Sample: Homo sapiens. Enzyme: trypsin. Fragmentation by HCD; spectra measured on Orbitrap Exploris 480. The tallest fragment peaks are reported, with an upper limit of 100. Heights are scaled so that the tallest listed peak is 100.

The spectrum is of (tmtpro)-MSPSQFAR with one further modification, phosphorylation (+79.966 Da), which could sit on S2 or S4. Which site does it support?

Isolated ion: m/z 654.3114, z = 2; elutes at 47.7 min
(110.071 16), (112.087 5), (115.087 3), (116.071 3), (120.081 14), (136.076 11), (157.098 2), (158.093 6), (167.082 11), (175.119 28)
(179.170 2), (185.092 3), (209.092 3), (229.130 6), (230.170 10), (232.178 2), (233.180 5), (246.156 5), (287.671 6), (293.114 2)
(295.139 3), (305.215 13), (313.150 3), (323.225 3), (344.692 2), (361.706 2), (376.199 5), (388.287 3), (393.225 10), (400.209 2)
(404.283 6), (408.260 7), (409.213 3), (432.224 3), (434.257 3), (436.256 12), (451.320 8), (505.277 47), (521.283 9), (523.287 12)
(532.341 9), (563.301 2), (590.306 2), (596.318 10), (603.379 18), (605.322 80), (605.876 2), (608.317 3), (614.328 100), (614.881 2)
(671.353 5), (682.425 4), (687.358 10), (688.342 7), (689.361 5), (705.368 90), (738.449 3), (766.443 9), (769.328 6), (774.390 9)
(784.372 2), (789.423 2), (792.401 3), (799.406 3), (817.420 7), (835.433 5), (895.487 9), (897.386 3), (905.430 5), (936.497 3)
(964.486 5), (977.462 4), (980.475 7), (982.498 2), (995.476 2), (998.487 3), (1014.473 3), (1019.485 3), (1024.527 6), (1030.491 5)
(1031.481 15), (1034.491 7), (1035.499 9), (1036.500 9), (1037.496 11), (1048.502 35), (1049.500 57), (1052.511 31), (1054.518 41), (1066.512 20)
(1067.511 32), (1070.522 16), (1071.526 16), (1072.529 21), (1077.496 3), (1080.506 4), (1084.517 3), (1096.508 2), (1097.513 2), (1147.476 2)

Ion(s) y5 at 608.317 and y6 at 705.368: match for S2, no match for S4. The site is S2: (tmtpro)-MS(ph)PSQFAR.

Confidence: 99%
Ion assignments: immonium R-NH3 = 112.087, immonium F = 120.081, y1-NH3 = 158.093, y1 = 175.119, y2-NH3 = 229.130, y2 = 246.156, internal-PSQ-H2O = 295.139, tag ion = 305.215, internal-PSQ = 313.150, y3-NH3 = 376.199, y3 = 393.225, a1 = 408.260, b1 = 436.256, b2-H3PO4 = 505.277, y4 = 521.283, y5-H2O = 590.306, prec-H3PO4++ = 605.322, y5 = 608.317, y6-H2O = 687.358, y6-NH3 = 688.342, b4-H3PO4 = 689.361, y6 = 705.368, b4-H2O = 769.328, y7-H3PO4 = 774.390, b5-H3PO4 = 817.420, b5-H2O = 897.386, b6-H3PO4 = 964.486